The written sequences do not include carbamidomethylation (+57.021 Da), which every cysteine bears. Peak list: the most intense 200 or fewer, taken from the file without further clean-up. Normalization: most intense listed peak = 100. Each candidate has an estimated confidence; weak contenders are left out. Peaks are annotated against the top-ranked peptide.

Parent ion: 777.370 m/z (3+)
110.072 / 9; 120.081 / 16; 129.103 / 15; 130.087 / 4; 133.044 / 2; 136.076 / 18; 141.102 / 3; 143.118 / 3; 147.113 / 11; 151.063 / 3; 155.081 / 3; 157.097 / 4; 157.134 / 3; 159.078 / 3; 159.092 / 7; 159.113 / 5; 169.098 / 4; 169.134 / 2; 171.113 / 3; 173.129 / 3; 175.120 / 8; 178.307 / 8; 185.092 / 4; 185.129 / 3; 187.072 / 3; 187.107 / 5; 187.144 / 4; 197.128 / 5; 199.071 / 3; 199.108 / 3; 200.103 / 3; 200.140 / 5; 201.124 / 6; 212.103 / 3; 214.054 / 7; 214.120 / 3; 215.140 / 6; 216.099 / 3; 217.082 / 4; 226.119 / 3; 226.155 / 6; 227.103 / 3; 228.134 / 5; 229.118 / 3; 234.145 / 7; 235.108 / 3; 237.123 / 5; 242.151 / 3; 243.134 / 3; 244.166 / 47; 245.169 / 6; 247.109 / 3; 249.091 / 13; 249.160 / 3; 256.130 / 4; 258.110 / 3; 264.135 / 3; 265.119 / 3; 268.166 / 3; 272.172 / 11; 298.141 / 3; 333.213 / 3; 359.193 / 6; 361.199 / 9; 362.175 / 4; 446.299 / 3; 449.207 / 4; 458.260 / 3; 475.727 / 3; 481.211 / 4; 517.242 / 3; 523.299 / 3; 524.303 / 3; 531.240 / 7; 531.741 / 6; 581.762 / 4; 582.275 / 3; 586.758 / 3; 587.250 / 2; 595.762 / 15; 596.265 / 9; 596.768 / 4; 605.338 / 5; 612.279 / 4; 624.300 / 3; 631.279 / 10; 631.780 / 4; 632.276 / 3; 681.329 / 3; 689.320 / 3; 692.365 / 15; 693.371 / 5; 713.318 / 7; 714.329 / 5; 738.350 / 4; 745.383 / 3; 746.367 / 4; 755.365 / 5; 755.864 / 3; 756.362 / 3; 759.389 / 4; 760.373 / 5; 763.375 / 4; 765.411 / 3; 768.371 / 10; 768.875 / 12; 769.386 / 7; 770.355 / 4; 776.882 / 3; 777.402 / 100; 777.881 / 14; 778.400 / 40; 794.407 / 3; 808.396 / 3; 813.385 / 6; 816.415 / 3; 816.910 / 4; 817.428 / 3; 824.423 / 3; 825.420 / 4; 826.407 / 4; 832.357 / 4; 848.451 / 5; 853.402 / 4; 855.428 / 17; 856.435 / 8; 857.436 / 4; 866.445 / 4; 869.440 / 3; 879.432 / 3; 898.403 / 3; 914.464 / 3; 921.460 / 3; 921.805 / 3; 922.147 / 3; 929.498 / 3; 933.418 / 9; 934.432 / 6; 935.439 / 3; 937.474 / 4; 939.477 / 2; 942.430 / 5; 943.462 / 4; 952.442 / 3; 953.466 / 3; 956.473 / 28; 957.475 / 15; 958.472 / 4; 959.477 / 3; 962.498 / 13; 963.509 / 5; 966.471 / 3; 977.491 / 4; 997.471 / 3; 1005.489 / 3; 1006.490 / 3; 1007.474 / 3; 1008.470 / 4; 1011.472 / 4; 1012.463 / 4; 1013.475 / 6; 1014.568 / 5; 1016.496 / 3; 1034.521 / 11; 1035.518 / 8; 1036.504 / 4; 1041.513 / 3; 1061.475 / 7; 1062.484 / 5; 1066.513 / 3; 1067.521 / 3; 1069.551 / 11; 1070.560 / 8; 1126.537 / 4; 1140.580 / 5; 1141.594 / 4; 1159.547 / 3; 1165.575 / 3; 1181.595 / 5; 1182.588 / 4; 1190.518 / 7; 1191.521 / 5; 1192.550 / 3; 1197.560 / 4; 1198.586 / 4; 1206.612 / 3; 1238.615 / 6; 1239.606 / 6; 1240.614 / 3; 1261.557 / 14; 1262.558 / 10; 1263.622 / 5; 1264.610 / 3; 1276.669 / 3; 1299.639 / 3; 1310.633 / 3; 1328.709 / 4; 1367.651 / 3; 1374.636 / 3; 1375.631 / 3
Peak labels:
147.113,y1
244.166,y2
359.193,y3
458.260,y4
605.338,y5
692.365,y6
855.428,y7
956.473,y8
1069.551,y9
1041.513,y18++
249.091,b2
362.175,b3
770.355,b7
933.418,b8
1061.475,b9
531.240,b9++
1190.518,b10
595.762,b10++
1261.557,b11
631.279,b11++
1374.636,b12
738.350,b13++
129.103,y1-H2O
130.087,y1-NH3
226.155,y2-H2O
185.092,b2-CH4SO
997.471,b9-CH4SO
586.758,b10-H2O++
587.250,b10-NH3++
1197.560,b11-CH4SO
1310.633,b12-CH4SO
157.134,internal-AI-CO
185.129,internal-AI
187.144,internal-IT-CO
197.128,internal-IT-H2O
215.140,internal-IT
235.108,internal-SF
237.123,internal-TY-CO
247.109,internal-TY-H2O
258.110,internal-QE
265.119,internal-TY
449.207,internal-SFVD
110.072,imm. H
120.081,imm. F
136.076,imm. Y
245.169,y2 M+1
531.741,b9++ M+1
596.265,b10++ M+1
596.768,b10++ M+2
631.780,b11++ M+1
632.276,b11++ M+2
693.371,y6 M+1
856.435,y7 M+1
857.436,y7 M+2
957.475,y8 M+1
958.472,y8 M+2
959.477,y8 M+3
1062.484,b9 M+1
1070.560,y9 M+1
1191.521,b10 M+1
1262.558,b11 M+1
1375.631,b12 M+1
Possible identities:
#1 TM[+15.9949]LVDHGYQEAITYSFVDPK, probability 99%
Modified residues: oxidation on M2
Elemental formula: C105H156N24O34S
Calculated monoisotopic mass: 2329.0936 Da
Share of listed intensity explained: 40%
Cleavages seen: 15 of 19
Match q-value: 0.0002

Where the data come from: For digestion, trypsin was used. The measurements used Orbitrap Fusion Lumos as the mass spectrometer and HCD for fragmentation.